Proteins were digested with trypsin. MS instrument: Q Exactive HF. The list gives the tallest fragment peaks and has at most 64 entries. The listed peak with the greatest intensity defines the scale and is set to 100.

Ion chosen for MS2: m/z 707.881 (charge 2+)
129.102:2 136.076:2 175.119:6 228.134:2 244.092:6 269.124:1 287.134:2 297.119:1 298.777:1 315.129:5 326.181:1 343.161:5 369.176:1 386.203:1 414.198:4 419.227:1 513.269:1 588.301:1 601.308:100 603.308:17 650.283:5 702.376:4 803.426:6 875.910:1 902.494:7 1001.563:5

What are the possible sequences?
1. ADGAVVVTVPSGTGGK (99%)

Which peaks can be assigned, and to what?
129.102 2 y1-H2O
136.076 2 none
175.119 6 none
228.134 2 int GAV
244.092 6 b3
269.124 1 none
287.134 2 a4
297.119 1 b4-H2O
298.777 1 none
315.129 5 b4
326.181 1 none
343.161 5 int DGAV
369.176 1 none
386.203 1 a5
414.198 4 b5
419.227 1 y5
513.269 1 b6
588.301 1 none
601.308 100 none
603.308 17 y7
650.283 5 none
702.376 4 y8
803.426 6 y9
875.910 1 none
902.494 7 y10
1001.563 5 y11

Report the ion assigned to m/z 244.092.
m/z 244.092 is b3: the first 3 residues (ADG), charge 1+.

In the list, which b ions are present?
b3, b4, b5 and b6.

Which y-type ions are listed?
y5, y7, y8, y9, y10 and y11.